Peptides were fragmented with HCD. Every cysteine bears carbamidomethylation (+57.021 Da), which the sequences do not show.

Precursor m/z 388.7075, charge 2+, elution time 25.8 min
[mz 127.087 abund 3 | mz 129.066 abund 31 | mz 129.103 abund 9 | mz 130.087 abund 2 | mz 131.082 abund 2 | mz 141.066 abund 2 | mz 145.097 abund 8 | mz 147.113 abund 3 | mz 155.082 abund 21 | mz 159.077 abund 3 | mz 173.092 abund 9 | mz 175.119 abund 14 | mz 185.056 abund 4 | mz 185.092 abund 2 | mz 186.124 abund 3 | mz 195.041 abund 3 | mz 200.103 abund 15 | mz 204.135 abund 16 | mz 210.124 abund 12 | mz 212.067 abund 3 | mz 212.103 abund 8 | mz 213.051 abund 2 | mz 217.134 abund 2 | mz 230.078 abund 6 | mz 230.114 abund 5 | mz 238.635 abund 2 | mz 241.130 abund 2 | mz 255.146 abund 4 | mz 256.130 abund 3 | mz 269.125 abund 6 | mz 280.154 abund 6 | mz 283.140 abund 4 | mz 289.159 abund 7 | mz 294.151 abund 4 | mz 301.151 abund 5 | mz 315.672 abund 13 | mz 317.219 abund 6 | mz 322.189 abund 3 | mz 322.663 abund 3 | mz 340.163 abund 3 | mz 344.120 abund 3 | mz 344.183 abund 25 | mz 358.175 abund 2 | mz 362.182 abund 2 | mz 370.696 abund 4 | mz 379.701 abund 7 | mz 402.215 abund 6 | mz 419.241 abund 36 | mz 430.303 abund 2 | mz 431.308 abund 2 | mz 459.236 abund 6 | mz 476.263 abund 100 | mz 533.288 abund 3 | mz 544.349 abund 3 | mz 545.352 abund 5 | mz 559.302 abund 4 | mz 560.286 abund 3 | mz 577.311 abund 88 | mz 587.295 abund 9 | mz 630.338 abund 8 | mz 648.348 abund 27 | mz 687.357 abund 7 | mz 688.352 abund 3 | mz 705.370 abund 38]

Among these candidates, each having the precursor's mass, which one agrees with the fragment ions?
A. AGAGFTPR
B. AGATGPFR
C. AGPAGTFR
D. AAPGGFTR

The answer is AGATGPFR, option B. Matched b and y ions per candidate: 7 for A, 13 for B, 5 for C and 2 for D.

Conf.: confident, 99%
What each peak is:
m/z 127.09: internal GP-CO
m/z 129.07: b2
m/z 131.08: internal TG-CO
m/z 141.07: internal TG-H2O
m/z 145.10: internal AT-CO
m/z 155.08: internal GP
m/z 159.08: internal TG
m/z 173.09: internal AT
m/z 175.12: y1
m/z 200.10: b3
m/z 212.10: internal GAT-H2O
m/z 230.11: internal GAT
m/z 238.64: y4^2
m/z 256.13: internal TGP
m/z 280.15: y5-H2O^2
m/z 283.14: b4-H2O
m/z 289.16: y5^2
m/z 301.15: b4
m/z 315.67: y6-H2O^2
m/z 322.19: y2
m/z 340.16: b5-H2O
m/z 344.18: y7-H2O^2
m/z 358.18: b5
m/z 379.70: prec-H2O^2
m/z 402.22: y3-NH3
m/z 419.24: y3
m/z 459.24: y4-NH3
m/z 476.26: y4
m/z 559.30: y5-H2O
m/z 560.29: y5-NH3
m/z 577.31: y5
m/z 630.34: y6-H2O
m/z 648.35: y6
m/z 687.36: y7-H2O
m/z 705.37: y7